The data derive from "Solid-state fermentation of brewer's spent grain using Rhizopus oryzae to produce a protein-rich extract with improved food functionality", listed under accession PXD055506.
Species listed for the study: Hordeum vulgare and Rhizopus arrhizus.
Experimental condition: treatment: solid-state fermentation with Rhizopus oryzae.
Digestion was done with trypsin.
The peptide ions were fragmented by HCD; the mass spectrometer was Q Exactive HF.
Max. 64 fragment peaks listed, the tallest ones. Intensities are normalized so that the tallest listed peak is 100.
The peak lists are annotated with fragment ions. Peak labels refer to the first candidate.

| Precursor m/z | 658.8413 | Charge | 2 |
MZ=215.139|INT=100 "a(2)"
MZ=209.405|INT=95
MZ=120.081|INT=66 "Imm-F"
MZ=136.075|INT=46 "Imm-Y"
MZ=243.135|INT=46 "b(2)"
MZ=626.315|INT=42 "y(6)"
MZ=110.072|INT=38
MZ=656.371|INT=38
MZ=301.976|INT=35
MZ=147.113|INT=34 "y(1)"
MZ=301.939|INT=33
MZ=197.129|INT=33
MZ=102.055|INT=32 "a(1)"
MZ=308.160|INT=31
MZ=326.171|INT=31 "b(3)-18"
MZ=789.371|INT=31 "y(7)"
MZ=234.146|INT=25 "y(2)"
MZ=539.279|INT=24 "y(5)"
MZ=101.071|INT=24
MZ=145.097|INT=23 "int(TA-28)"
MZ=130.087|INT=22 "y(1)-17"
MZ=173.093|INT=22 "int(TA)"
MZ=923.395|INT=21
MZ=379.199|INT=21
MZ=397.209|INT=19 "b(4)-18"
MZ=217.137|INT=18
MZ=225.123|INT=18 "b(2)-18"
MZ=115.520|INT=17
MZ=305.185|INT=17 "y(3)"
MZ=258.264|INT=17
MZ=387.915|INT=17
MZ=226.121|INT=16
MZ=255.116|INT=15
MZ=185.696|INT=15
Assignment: ELTALYSSFASK (0.99)
Mods: none | Calculated mass: 1315.6660 Da | Precursor mass error: +1.6 ppm | Precursor neutral mass: 1315.668 Da | Order not fixed by the main ion series: E1-L2, T3-L5, S8-F9